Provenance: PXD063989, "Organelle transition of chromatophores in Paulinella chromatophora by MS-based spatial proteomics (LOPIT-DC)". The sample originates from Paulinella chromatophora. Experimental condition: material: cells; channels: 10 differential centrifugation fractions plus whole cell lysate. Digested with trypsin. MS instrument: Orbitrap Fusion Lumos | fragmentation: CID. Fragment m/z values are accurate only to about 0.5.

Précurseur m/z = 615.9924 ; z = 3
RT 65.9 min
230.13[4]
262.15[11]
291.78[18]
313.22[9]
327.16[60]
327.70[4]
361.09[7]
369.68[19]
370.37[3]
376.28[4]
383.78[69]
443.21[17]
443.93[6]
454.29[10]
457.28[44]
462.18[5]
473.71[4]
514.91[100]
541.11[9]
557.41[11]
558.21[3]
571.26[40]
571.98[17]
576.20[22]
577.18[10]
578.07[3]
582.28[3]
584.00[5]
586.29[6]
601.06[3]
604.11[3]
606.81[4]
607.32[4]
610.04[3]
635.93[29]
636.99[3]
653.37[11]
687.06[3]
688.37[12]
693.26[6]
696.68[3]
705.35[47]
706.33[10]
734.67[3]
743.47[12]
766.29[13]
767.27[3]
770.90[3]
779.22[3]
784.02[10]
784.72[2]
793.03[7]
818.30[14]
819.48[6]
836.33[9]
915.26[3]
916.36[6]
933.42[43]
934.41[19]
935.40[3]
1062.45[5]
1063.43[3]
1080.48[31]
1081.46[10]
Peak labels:
262.15 → y2+ +SR
361.09 → y3+ +V
462.18 → y4+ +T
576.20 → y5+ +N
705.35 → y6+ +E
818.30 → y7+ +I
933.42 → y8+ +D
1080.48 → y9+ +F
541.11 → y9++
454.29 → b2+ +[TMT6plex]-SH
582.28 → b4+ +AG
291.78 → b4++
653.37 → b5+ +A
327.16 → b5++
766.29 → b6+ +L
383.78 → b6++
457.28 → b7++ +F
514.91 → b8++ +D
571.26 → b9++ +I
635.93 → b10++ +E
743.47 → b12++ +NT
793.03 → b13++ +V
836.33 → b14++ +S
784.02 → b13-H2O++
577.18 → y5+ isotope
706.33 → y6+ isotope
767.27 → b6+ isotope
819.48 → y7+ isotope
934.41 → y8+ isotope
1081.46 → y9+ isotope
Best candidate: [TMT6plex]-SHAGALFDIENTVSR, probability 99%
Molecular formula: C77[13C]4H129N22[15N]O26
Calculated mass: 1844.9584 Da
Precursor error: -1.6 ppm
Bond coverage: 12 of 14
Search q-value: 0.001
Neutral mass: 1844.955 Da